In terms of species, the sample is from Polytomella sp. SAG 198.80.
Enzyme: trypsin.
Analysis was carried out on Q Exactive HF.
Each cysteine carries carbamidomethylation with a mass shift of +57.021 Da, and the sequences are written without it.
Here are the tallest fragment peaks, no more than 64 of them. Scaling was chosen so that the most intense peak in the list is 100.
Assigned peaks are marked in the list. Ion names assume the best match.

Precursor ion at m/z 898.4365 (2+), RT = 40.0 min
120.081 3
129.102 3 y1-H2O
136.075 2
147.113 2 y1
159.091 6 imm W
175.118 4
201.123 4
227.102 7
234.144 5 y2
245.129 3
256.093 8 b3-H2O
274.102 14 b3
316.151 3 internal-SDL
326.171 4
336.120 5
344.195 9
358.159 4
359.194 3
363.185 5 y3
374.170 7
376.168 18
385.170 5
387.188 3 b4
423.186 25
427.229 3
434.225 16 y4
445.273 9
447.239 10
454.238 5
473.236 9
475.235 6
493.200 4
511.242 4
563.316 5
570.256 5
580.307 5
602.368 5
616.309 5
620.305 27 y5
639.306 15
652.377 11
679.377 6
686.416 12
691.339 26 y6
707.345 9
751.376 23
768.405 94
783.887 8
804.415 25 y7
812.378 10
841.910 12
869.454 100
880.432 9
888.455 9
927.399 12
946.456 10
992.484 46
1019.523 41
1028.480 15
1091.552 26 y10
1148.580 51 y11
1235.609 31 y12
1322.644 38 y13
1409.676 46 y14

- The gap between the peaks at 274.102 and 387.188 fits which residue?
  The match is leucine or isoleucine (L/I): gap 113.086, residue mass 113.084.

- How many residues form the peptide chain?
  18 residues.

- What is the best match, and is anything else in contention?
  ASDLSSSGSTVLAWAESK
Posterior probability: 99%

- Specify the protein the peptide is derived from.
  Small-subunit processome Utp12 domain-containing protein (PPAR00522_LOCUS497, A0A7S0Y9E1, Polytomella parva), residues 47 to 64.

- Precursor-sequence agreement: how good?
  That is an error of -2.9 ppm, since the calculated m/z is 898.4391.

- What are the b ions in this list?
  b3 and b4.

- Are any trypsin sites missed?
  None present.